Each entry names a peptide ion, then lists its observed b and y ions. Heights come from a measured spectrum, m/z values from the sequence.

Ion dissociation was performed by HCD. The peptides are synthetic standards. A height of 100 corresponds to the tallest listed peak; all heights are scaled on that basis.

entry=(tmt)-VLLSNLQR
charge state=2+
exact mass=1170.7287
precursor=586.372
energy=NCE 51
M/Z;rel_int [%];ion
175.119;94.0;y1
303.178;8.0;y2
329.239;100.0;b1
416.262;4.0;y3
442.323;99.0;b2
530.305;5.0;y4
555.407;45.0;b3
617.337;4.0;y5
642.439;28.0;b4
730.421;3.0;y6
756.482;10.0;b5
843.505;6.0;y7

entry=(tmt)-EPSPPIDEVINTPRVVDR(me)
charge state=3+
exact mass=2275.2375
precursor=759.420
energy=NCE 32
M/Z;rel_int [%];ion
189.135;67.0;y1
359.213;100.0;b1
378.230;3.0;y6^2+
428.754;4.0;y7^2+
456.266;5.0;b2
543.298;23.0;b3
591.851;14.0;y10^2+
640.350;3.0;b4
656.373;40.0;y11^2+
818.954;5.0;y14^2+
850.487;6.0;b6
867.481;22.0;y15^2+
887.980;4.0;b14^2+
910.997;6.0;y16^2+
959.523;99.0;y17^2+
965.514;15.0;b7
1044.562;42.0;b17^2+
1094.557;9.0;b8
1193.625;5.0;b9

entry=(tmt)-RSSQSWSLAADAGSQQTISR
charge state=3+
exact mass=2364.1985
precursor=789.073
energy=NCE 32
M/Z;rel_int [%];ion
175.119;4.8;y1
262.151;9.5;y2
388.217;4.8;b5^2+
476.283;9.5;y4
481.256;14.3;b6^2+
524.772;52.4;b7^2+
581.314;66.7;b8^2+
604.341;9.5;y5
616.833;95.2;b9^2+
652.351;38.1;b10^2+
709.865;100.0;b11^2+
732.400;9.5;y6
745.383;28.6;b12^2+
773.894;14.3;b13^2+
775.426;4.8;b5
817.410;9.5;b14^2+
819.432;14.3;y7
876.453;42.8;y8
881.440;4.8;b15^2+
945.469;4.8;b16^2+
947.490;42.8;y9
1048.537;9.5;b7
1062.517;33.3;y10
1133.555;33.3;y11
1161.621;4.8;b8
1204.592;23.8;y12

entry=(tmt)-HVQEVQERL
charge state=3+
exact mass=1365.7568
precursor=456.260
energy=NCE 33
M/Z;rel_int [%];ion
184.118;9.0;b1^2+
233.652;4.0;b2^2+
273.156;1.0;y4^2+
288.203;8.0;y2
297.682;49.0;b3^2+
322.690;2.0;y5^2+
362.203;45.0;b4^2+
367.229;100.0;b1
411.737;4.0;b5^2+
417.246;15.0;y3
451.241;3.0;y7^2+
466.298;50.0;b2
545.304;51.0;y4
594.356;10.0;b3
644.373;29.0;y5
723.399;13.0;b4
773.415;32.0;y6
822.467;2.0;b5
901.474;7.0;y7

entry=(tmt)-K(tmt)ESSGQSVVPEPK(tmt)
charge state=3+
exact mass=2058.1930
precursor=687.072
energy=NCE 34
M/Z;rel_int [%];ion
237.168;3.0;y2^2+
294.218;2.0;b1^2+
350.216;1.0;y4^2+
358.739;4.0;b2^2+
376.276;17.0;y1
402.255;4.0;b3^2+
445.771;3.0;b4^2+
473.328;100.0;y2
474.282;4.0;b5^2+
538.311;46.0;b6^2+
581.827;57.0;b7^2+
587.428;4.0;b1
602.371;6.0;y3
631.361;14.0;b8^2+
680.895;5.0;b9^2+
699.424;38.0;y4
716.471;2.0;b2
798.492;4.0;y5
803.503;2.0;b3
947.556;7.0;b5
1075.615;7.0;b6
1162.647;9.0;b7
1261.715;3.0;b8
1360.784;2.0;b9

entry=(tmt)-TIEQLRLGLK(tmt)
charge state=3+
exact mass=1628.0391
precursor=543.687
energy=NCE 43
M/Z;rel_int [%];ion
245.184;1.0;y2^2+
331.218;49.0;b1
376.276;80.0;y1
408.287;7.0;y5^2+
444.302;52.0;b2
464.829;7.0;y6^2+
485.798;20.0;b6^2+
489.360;24.0;y2
528.858;30.0;y7^2+
542.340;4.0;b7^2+
546.381;100.0;y3
570.851;7.0;b8^2+
573.345;72.0;b3
593.379;14.0;y8^2+
627.393;7.0;b9^2+
649.922;18.0;y9^2+
659.465;57.0;y4
701.403;60.0;b4
814.487;14.0;b5
1140.694;2.0;b8
1253.778;2.0;b9

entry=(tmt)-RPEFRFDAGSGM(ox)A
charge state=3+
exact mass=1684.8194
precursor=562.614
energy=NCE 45
M/Z;rel_int [%];ion
193.639;11.4;b1^2+
237.090;11.4;y2
306.687;25.0;b3^2+
380.221;6.8;b4^2+
386.271;65.9;b1
458.272;25.0;b5^2+
483.324;4.5;b2
531.806;18.2;b6^2+
589.319;100.0;b7^2+
612.367;22.7;b3
624.838;15.9;b8^2+
653.349;31.8;b9^2+
696.865;29.5;b10^2+
725.375;38.6;b11^2+
759.435;9.1;b4

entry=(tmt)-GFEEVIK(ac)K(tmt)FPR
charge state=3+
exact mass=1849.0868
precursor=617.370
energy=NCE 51
M/Z;rel_int [%];ion
175.119;47.0;y1
210.124;2.0;y3^2+
272.172;41.0;y2
287.192;45.0;b1
419.240;12.0;y3
434.260;43.0;b2
563.303;70.0;b3
692.345;100.0;b4
776.498;4.0;y4
791.414;28.0;b5
904.498;7.0;b6
946.604;5.0;y5
1059.688;3.0;y6

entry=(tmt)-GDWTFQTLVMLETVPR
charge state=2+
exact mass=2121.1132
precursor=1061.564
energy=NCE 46
M/Z;rel_int [%];ion
175.119;23.0;y1
272.172;34.0;y2
287.192;12.0;b1
371.240;6.0;y3
402.219;100.0;b2
472.288;15.0;y4
588.298;20.0;b3
601.330;2.0;y5
689.346;31.0;b4
714.414;2.0;y6
836.414;16.0;b5
845.455;3.0;y7
944.523;2.0;y8
964.473;10.0;b6
1057.607;2.0;y9
1065.520;8.0;b7
1158.655;1.0;y10
1178.604;3.0;b8
1277.673;1.0;b9

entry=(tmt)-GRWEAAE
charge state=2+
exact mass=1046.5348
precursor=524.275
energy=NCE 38
M/Z;rel_int [%];ion
148.060;62.0;y1
219.098;44.0;y2
379.711;100.0;b4^2+
415.230;28.0;b5^2+
443.293;16.0;b2
450.748;40.0;b6^2+
829.452;12.0;b5

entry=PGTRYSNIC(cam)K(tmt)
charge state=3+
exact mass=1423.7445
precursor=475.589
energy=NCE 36
M/Z;rel_int [%];ion
155.081;4.0;b2
206.619;2.0;b4^2+
268.657;5.0;y2^2+
288.150;2.0;b5^2+
325.199;1.0;y3^2+
331.666;8.0;b6^2+
376.276;55.0;y1
388.688;11.0;b7^2+
412.230;5.0;b4
445.230;3.0;b8^2+
536.306;100.0;y2
575.294;1.0;b5
585.319;1.0;y7^2+
635.842;8.0;y8^2+
649.390;10.0;y3
662.326;8.0;b6
664.353;46.0;y9^2+
763.433;2.0;y4
776.369;65.0;b7
850.465;2.0;y5
889.453;4.0;b8
1013.529;2.0;y6

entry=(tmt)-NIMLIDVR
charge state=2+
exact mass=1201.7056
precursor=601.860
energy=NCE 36
M/Z;rel_int [%];ion
175.119;12.0;y1
274.187;100.0;y2
344.213;11.0;b1
457.297;12.0;b2
588.338;20.0;b3
615.382;1.0;y5
701.422;20.0;b4
746.423;3.0;y6
814.506;7.0;b5
859.507;3.0;y7
929.533;54.0;b6
1028.601;1.0;b7

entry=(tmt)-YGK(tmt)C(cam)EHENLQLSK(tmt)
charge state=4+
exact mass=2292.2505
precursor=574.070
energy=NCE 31
M/Z;rel_int [%];ion
376.276;22.2;y1
411.887;11.1;b6^3+
454.901;25.9;b7^3+
463.308;70.4;y2
492.915;100.0;b8^3+
530.610;51.9;b9^3+
548.797;14.8;b5^2+
576.392;66.7;y3
610.991;11.1;b11^3+
617.326;18.5;b6^2+
681.847;14.8;b7^2+
704.450;29.6;y4
738.869;25.9;b8^2+
795.411;18.5;b9^2+
817.534;7.4;y5
859.440;11.1;b10^2+